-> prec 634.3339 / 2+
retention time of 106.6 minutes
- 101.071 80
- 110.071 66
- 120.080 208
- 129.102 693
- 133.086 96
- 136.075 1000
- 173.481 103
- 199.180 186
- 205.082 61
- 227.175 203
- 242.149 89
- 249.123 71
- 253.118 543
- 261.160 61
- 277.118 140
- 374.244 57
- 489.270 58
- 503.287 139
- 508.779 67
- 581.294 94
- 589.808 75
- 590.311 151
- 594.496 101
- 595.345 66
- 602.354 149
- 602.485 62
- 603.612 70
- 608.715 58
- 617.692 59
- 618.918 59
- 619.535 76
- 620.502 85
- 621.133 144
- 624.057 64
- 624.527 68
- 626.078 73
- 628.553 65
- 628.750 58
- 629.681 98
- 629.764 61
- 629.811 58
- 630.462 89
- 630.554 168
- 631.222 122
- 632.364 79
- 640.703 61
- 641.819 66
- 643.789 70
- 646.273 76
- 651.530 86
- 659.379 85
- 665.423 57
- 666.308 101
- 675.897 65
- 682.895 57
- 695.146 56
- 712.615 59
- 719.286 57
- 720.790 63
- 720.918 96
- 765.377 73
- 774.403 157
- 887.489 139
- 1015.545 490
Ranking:
* LLFEVGDLQYA, probability 0.99
Modified residues: none | Formula: C60H90N12O18 | Calculated monoisotopic mass: 1266.6496 Da | Cleavages seen: 8 of 10 | Organism: Homo sapiens | Observed mass: 1266.653 Da
Peak assignments:
- 101.071 80 imm. Q
- 110.071 66 unknown
- 120.080 208 imm. F
- 129.102 693 unknown
- 133.086 96 unknown
- 136.075 1000 imm. Y
- 173.481 103 unknown
- 199.180 186 a2
- 205.082 61 unknown
- 227.175 203 b2
- 242.149 89 int LQ
- 249.123 71 int FE-CO
- 253.118 543 y2
- 261.160 61 int LF
- 277.118 140 int FE
- 374.244 57 b3
- 489.270 58 int LFEV
- 503.287 139 b4
- 508.779 67 unknown
- 581.294 94 unknown
- 589.808 75 unknown
- 590.311 151 unknown
- 594.496 101 unknown
- 595.345 66 unknown
- 602.354 149 b5
- 602.485 62 unknown
- 603.612 70 unknown
- 608.715 58 unknown
- 617.692 59 unknown
- 618.918 59 unknown
- 619.535 76 unknown
- 620.502 85 unknown
- 621.133 144 unknown
- 624.057 64 unknown
- 624.527 68 unknown
- 626.078 73 unknown
- 628.553 65 unknown
- 628.750 58 unknown
- 629.681 98 unknown
- 629.764 61 unknown
- 629.811 58 unknown
- 630.462 89 unknown
- 630.554 168 unknown
- 631.222 122 unknown
- 632.364 79 unknown
- 640.703 61 unknown
- 641.819 66 unknown
- 643.789 70 unknown
- 646.273 76 unknown
- 651.530 86 unknown
- 659.379 85 b6
- 665.423 57 unknown
- 666.308 101 y6
- 675.897 65 unknown
- 682.895 57 unknown
- 695.146 56 unknown
- 712.615 59 unknown
- 719.286 57 unknown
- 720.790 63 unknown
- 720.918 96 unknown
- 765.377 73 y7
- 774.403 157 b7
- 887.489 139 b8
- 1015.545 490 b9

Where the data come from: The origin of the sample is Homo sapiens. Sample details: run type: fraction series; strain: SK-N-MC expressing HLA-A*02:01; material: cells; health: Ewing sarcoma; treatment: interferon gamma; dose: 100 IU/mL; time: 24 h; extract: HLA class I peptides (bb7.2 immunoprecipitation); fraction: 6. Which protease was used? None; the peptides were measured undigested. Data were collected with HCD fragmentation on Orbitrap Fusion.